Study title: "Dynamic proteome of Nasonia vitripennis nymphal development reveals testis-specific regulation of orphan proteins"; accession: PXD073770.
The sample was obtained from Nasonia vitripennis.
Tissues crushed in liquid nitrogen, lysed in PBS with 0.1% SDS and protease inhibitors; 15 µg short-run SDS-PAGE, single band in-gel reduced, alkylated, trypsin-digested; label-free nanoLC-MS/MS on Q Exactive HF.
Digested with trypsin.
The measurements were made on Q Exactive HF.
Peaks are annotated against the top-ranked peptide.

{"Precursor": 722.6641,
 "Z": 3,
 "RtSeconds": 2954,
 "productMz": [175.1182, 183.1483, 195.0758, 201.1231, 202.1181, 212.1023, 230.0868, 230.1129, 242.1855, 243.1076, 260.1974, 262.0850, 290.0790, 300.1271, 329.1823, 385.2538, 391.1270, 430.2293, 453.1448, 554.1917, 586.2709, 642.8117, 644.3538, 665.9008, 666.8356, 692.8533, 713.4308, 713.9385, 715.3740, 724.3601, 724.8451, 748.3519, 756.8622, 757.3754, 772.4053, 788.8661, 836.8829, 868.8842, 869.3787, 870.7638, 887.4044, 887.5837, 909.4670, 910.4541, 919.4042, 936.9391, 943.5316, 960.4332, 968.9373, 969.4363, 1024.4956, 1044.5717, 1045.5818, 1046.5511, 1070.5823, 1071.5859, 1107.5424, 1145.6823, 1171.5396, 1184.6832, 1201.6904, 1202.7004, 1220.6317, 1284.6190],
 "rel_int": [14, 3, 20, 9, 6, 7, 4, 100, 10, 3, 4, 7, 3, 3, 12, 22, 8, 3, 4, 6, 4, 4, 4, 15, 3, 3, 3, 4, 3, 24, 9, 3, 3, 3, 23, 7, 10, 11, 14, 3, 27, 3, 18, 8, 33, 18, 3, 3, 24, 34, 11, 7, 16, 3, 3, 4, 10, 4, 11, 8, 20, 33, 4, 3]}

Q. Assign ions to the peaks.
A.
175.1182	y1 +R
385.2538	y3 +PI
644.3538	y5 +C(+57.02)V
772.4053	y7 +GA
909.4670	y8 +H
1024.4956	y9 +D
1171.5396	y10 +M(+15.99)
586.2709	y10^2
1284.6190	y11 +I
642.8117	y11^2
788.8661	y13^2 +EY
868.8842	y14^2 +C(+57.02)
919.4042	y15^2 +T
968.9373	y16^2 +V
230.1129	b2 +TQ
329.1823	b3 +V
430.2293	b4 +T
756.8622	y13-CH4SO^2
836.8829	y14-CH4SO^2
887.4044	y15-CH4SO^2
936.9391	y16-CH4SO^2
960.4332	y16-NH3^2
212.1023	b2-H2O
202.1181	a2
201.1231	VT internal
262.0850	TC(+57.02) internal
290.0790	C(+57.02)E internal
391.1270	TC(+57.02)E internal
453.1448	C(+57.02)EY internal
554.1917	TC(+57.02)EY internal
869.3787	y14^2 13C
969.4363	y16^2 13C

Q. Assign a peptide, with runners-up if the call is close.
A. TQVTC(+57.02)EYIM(+15.99)DHGAC(+57.02)VPIR (0.99)

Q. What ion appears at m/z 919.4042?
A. What appears at m/z 919.4042 is y15^2, namely the last 15 residues (TCEYIMDHGACVPIR), charge 2+.